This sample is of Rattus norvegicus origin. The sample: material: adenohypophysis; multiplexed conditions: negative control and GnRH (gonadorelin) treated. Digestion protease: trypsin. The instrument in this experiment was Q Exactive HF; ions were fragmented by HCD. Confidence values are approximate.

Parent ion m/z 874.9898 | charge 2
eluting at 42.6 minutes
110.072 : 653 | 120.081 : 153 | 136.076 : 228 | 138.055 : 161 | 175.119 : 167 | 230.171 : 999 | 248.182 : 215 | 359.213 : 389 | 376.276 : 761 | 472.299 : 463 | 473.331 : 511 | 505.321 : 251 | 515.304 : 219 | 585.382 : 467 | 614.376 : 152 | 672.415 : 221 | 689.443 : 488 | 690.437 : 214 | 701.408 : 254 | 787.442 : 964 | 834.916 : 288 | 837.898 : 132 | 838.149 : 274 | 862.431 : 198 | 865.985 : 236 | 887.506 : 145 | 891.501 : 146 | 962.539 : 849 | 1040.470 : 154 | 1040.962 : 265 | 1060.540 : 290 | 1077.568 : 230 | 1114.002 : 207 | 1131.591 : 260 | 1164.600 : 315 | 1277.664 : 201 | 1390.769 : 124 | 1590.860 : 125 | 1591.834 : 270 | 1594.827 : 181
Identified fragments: 230.171 -> intact tag | 359.213 -> b1 | 376.276 -> y1 | 472.299 -> b2 | 505.321 -> y2 | 585.382 -> b3 | 672.415 -> b4 | 689.443 -> y4 | 787.442 -> b5 | 865.985 -> p-18^2+ | 891.501 -> y6 | 962.539 -> y7 | 1060.540 -> b8 | 1077.568 -> y8 | 1164.600 -> y9 | 1390.769 -> y11
Matches:
- [+229.1629]-ELISN[+0.9840]ASDALEK[+229.1629] [almost certain]
Molecular formula: C70[13C]8H131N15[15N]2O27
Calculated mass: 1747.9609 Da
Organism: Rattus norvegicus
Neutral mass: 1747.965 Da
Residues the ladder does not order: S7-D8, A9-L10